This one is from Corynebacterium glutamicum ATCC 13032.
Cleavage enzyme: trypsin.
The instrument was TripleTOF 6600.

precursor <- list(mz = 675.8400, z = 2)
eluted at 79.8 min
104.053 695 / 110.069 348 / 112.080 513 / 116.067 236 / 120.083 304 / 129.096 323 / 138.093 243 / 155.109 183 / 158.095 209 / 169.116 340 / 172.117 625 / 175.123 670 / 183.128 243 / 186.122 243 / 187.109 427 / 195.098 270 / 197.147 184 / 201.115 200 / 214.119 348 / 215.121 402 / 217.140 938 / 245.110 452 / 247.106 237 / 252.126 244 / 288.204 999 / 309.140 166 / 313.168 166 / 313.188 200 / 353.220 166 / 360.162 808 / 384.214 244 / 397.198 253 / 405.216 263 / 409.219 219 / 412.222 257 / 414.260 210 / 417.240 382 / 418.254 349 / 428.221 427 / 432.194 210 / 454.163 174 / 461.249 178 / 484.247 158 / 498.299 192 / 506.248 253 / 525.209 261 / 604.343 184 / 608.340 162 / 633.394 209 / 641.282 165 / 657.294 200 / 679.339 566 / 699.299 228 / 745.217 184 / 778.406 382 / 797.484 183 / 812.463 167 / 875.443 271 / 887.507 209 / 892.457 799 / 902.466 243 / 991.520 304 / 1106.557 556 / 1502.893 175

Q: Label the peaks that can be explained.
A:
288.204	y2
417.240	y3
679.339	y5
778.406	y6
892.457	y7
991.520	y8
1106.557	y9
360.162	b3
158.095	y1-17
875.443	y7-17
217.140	a2
313.188	int VNV
104.053	imm(M)
120.083	imm(F)

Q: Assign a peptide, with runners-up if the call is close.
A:
  MLDVNVFDELR: 99%

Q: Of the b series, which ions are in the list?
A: b3.

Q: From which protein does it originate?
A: DNA-directed RNA polymerase subunit beta' (rpoC, Q8NT25), residues 1 to 11.

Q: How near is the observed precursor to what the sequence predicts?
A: Error in ppm: +0.4 (calculated m/z 675.8397).

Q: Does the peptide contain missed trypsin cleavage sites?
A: Count: 0.